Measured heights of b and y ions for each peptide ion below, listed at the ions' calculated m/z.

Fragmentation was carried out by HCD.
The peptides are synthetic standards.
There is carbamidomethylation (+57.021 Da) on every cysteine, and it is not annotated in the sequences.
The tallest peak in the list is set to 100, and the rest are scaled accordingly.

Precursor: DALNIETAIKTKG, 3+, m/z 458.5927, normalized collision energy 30
1) 187.071:100 b2
2) 847.488:92 y8
3) 718.446:80 y7
4) 537.811:69 y10(2+)
5) 480.790:50 y9(2+)
6) 433.277:42 y4
7) 594.353:41 y11(2+)
8) 204.134:37 y2
9) 424.248:33 y8(2+)
10) 617.398:30 y6
11) 546.361:27 y5
12) 305.182:26 y3
13) 300.155:24 b3
14) 359.727:23 y7(2+)
15) 960.572:18 y9
16) 414.198:11 b4
17) 273.684:4 y5(2+)
18) 309.203:4 y6(2+)

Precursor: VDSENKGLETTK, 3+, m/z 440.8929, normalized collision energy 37
1) 147.113:100 y1
2) 648.356:89 y6
3) 248.160:53 y2
4) 349.208:44 y3
5) 215.103:35 b2
6) 776.451:29 y7
7) 611.302:28 y11(2+)
8) 478.251:27 y4
9) 890.494:23 y8
10) 388.729:16 y7(2+)
11) 553.788:16 y10(2+)
12) 445.751:14 y8(2+)
13) 591.335:14 y5

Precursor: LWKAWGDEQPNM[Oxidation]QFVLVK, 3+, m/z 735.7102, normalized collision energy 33
1) 546.299:100 y9(2+)
2) 147.113:89 y1
3) 1091.592:84 y9
4) 246.181:59 y2
5) 359.265:58 y3
6) 300.171:55 b2
7) 499.303:43 b4
8) 458.334:31 y4
9) 605.402:30 y5
10) 880.496:27 y7
11) 857.430:26 b7
12) 685.382:26 b5
13) 1114.532:26 b9
14) 994.539:25 y8
15) 733.461:19 y6
16) 986.473:18 b8
17) 428.266:10 b3
18) 742.404:9 b6
19) 493.740:7 b8(2+)
20) 429.219:5 b7(2+)
21) 497.773:4 y8(2+)
22) 874.398:4 b14(2+)
23) 889.433:4 y15(2+)

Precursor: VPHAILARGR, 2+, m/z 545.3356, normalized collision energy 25
1) 447.275:100 y8(2+)
2) 495.801:34 y9(2+)
3) 175.119:13 y1
4) 756.484:9 y7
5) 334.187:8 b3
6) 893.543:8 y8
7) 572.363:7 y5
8) 915.552:7 b9
9) 405.224:7 b4
10) 197.128:6 b2
11) 459.279:5 y4
12) 518.309:5 b5
13) 685.447:4 y6

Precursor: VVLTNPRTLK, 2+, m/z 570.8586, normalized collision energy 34
1) 942.573:100 y8
2) 829.489:68 y7
3) 199.144:50 b2
4) 728.441:31 y6
5) 614.398:29 y5
6) 471.790:21 y8(2+)
7) 147.113:18 y1
8) 1041.641:10 y9
9) 521.324:6 y9(2+)
10) 312.228:6 b3
11) 415.248:6 y7(2+)
12) 780.473:4 b7
13) 413.276:4 b4
14) 994.604:3 b9
15) 517.346:2 y4
16) 881.520:2 b8
17) 364.724:2 y6(2+)

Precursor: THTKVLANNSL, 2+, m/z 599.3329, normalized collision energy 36
1) 239.114:100 b2
2) 219.134:28 y2
3) 567.325:24 b5
4) 340.162:20 b3
5) 680.409:17 b6
6) 751.446:16 b7
7) 132.102:13 y1
8) 468.257:12 b4
9) 865.489:10 b8
10) 110.071:9 imm. H
11) 959.552:7 y9
12) 490.270:5 b9(2+)
13) 979.532:4 b9
14) 433.248:4 b8(2+)
15) 333.177:3 y3
16) 858.504:3 y8
17) 533.786:2 b10(2+)
18) 376.227:2 b7(2+)
19) 447.220:2 y4